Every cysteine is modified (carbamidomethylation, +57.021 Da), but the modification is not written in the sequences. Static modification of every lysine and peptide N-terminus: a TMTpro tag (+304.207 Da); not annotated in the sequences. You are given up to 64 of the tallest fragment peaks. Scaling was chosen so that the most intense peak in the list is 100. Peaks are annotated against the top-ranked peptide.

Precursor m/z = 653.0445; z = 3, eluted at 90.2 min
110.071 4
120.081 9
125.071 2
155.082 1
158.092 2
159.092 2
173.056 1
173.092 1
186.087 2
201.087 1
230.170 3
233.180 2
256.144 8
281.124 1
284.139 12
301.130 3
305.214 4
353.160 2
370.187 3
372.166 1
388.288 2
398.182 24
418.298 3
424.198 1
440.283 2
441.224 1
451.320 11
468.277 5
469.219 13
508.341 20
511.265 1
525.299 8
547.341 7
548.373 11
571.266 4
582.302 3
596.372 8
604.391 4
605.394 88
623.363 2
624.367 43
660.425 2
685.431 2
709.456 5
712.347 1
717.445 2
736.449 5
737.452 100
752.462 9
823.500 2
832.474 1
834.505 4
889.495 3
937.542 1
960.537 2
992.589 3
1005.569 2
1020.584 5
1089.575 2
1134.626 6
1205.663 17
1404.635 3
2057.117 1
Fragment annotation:
y1 +K: 451.32
y2 +G: 508.34
y3 +P: 605.39
y4 +F: 752.46
y5 +A: 823.50
y6 +N: 937.54
b1 +Y: 468.28
b2 +G: 525.30
b3 +V: 624.37
b4 +L: 737.45
b5 +P: 834.51
b6 +W: 1020.58
b7 +N: 1134.63
b8 +A: 1205.66
a1: 440.28
a3: 596.37
a4: 709.46
a6: 992.59
internal PG: 155.08
internal NA-CO: 158.09
internal NA: 186.09
internal PW-CO: 256.14
internal PW: 284.14
internal WN: 301.13
internal WNA: 372.17
internal PWN: 398.18
internal PWNA: 469.22
internal LPWN: 511.27
Imm-F: 120.08
Imm-W: 159.09
cleaved tag: 305.21
Interpretation: YGVLPWNAFPGK (high, 99%)
Modifications: only the fixed ones | Monoisotopic mass: 1956.1118 Da | Mass error: -0.1 ppm | Cleavages seen: 11 of 11 | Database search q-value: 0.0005 | Termini: one end was not made by the enzyme

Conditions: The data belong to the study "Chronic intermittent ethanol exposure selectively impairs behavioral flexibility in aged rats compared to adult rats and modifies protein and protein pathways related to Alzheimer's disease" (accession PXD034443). The biological material was derived from Rattus norvegicus. Proteolysis: trypsin. Data were collected on Q Exactive HF.